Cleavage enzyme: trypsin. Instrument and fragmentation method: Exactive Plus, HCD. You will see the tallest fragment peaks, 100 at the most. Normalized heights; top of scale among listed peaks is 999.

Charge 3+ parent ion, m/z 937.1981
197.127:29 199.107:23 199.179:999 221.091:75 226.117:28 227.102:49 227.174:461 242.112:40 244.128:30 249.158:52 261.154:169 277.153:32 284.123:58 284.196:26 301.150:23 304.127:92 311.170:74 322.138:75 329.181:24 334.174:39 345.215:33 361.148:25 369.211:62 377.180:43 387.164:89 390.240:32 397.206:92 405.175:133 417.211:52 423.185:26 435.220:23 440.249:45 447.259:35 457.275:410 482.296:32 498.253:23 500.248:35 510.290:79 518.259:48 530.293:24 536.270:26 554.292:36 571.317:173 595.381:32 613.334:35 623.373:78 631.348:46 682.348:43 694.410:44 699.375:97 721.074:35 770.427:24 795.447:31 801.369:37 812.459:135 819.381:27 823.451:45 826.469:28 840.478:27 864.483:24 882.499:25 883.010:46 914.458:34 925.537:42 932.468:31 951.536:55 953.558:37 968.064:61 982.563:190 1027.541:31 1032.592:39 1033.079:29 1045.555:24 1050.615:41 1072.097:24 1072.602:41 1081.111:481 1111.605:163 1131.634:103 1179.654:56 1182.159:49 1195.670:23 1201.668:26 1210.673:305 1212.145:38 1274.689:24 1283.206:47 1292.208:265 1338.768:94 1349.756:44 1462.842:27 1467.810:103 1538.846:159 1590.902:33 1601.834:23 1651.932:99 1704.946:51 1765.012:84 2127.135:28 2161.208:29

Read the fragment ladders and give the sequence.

The precursor ion at m/z 937.1981 carries charge 3+, so its neutral mass is 2808.572 Da.

Here is the y series, read from the C-terminus and starting from water plus a proton (19.018):
y2 261.154: +242.136 = a gap that may be E + L/I, or K + N (this step gives no order)
y4 457.275: +196.121 = a gap that may be P + V (this step gives no order)
y5 571.317: +114.042 = N
y6 699.375: +128.058 = Q
y7 812.459: +113.084 = L/I
y8 925.537: +113.078 = L/I
y9 982.563: +57.026 = G
y10 1111.605: +129.042 = E
y11 1210.673: +99.068 = V
y12 1338.768: +128.095 = K
y13 1467.810: +129.042 = E
y14 1538.846: +71.036 = A
y15 1651.932: +113.086 = L/I
y16 1765.012: +113.080 = L/I
y? 2161.208: +396.196 = a gap, not read here
Remaining mass between the last y ion and MH+: 648.37 = a gap, not read here

The b ions, taken from the N-terminus, build up from a proton (1.007):
b2 227.174: +226.167 = perhaps L/I + L/I
b3 390.240: +163.066 = Y
b4 447.259: +57.019 = G
b? 932.468: +485.209 = a gap, not read here
b? 1045.555: +113.087 = L/I

Given the precursor mass, the b ion at 447.259 and the y ion at 2161.208 break bonds that are 202.12 apart: a gap, not read here
Given the precursor mass, the b ion at 932.468 and the y ion at 2161.208 break bonds that are 283.09 apart: a gap, not read here

So far the sequence reads {226.167}YG{202.12}{283.09}LLLAEKVEGLLQN{196.121}{242.136}, with masses in place of the unread parts. Leu and Ile weigh the same, so both are written L.

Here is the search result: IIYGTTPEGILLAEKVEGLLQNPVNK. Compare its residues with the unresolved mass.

226.167: II, 226.168 by calculation
202.12: TT, 202.095 by calculation
283.09: PEG, 283.117 by calculation
196.121: PV, 196.121 by calculation
242.136: NK, 242.138 by calculation
Its calculated mass is 2808.564 Da, and the precursor gives 2808.572.

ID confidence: high
Peak labels: 197.127 int PV; 199.107 int TP; 199.179 a2; 221.091 int YG; 227.102 int PE; 227.174 b2; 244.128 y2-NH3; 249.158 int IY-CO; 261.154 y2; 277.153 int IY; 284.123 int PEG; 284.196 int GIL; 304.127 int YGT-H2O; 311.170 int NPV; 322.138 int YGT; 329.181 int AEK; 334.174 int IYG; 390.240 b3; 397.206 int PEGI; 423.185 int YGTT; 435.220 int IYGT; 440.249 y4-NH3; 447.259 b4; 457.275 y4; 510.290 int PEGIL; 530.293 b5-H2O; 554.292 y5-NH3; 571.317 y5; 623.373 int PEGILL; 631.348 b6-H2O; 682.348 y6-NH3; 699.375 y6; 812.459 y7; 826.469 y15(2+); 883.010 y16(2+); 914.458 b9-H2O; 925.537 y8; 932.468 b9; 968.064 y18(2+); 982.563 y9; 1027.541 b10-H2O; 1032.592 y19(2+); 1045.555 b10; 1072.097 y20-H2O(2+); 1072.602 y20-NH3(2+); 1081.111 y20(2+); 1111.605 y10; 1131.634 y21(2+); 1182.159 y22(2+); 1201.668 y23-H2O(2+); 1210.673 y11; 1283.206 y24-H2O(2+); 1292.208 y24(2+); 1338.768 y12; 1467.810 y13; 1538.846 y14; 1651.932 y15; 1765.012 y16; 2161.208 y20